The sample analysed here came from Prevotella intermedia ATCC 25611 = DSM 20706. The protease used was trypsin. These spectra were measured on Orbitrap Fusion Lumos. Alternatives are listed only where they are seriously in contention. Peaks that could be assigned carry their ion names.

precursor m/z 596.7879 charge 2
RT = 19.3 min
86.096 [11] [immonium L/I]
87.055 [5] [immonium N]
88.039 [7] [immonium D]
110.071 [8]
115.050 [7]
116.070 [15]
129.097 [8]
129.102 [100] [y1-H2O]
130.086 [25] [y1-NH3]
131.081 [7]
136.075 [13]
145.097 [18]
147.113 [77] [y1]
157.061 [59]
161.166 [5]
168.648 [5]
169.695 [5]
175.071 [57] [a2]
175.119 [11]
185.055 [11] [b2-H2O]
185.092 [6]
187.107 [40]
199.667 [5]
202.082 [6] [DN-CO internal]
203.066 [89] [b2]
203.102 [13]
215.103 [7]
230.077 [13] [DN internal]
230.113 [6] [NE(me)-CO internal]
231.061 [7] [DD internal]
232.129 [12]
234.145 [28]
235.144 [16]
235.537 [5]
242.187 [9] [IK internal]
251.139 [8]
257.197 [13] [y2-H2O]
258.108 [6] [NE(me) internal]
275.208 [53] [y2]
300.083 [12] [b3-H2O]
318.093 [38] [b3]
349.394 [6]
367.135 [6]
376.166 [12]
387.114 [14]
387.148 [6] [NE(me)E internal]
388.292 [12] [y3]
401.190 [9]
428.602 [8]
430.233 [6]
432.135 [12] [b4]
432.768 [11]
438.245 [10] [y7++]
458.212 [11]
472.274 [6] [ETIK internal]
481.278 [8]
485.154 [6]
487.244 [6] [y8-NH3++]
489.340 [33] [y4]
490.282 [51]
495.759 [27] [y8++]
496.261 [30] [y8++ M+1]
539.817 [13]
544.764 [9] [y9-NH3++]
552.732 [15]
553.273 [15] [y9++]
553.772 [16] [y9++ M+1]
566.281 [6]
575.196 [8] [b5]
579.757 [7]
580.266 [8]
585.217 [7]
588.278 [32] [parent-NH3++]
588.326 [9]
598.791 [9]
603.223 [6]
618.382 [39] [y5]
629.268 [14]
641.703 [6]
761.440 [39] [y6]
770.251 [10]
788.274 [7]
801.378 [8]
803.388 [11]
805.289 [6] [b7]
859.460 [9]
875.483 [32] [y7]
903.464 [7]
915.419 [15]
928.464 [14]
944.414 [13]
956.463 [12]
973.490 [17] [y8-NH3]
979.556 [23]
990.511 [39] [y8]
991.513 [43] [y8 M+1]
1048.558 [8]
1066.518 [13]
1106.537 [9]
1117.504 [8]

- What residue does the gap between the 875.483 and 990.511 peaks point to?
  The interval measures 115.028 and matches aspartate (D), residue mass 115.027.

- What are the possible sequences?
  SDDNE(me)ETIKK
Certainty: 90%

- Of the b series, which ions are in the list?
  b2, b3, b4, b5 and b7.

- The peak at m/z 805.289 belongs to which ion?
  The peak at m/z 805.289 is assigned to b7, which represents the first 7 residues (SDDNEET), charge 1+.

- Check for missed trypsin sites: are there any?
  Cleavage did not occur after K9; the total is 1.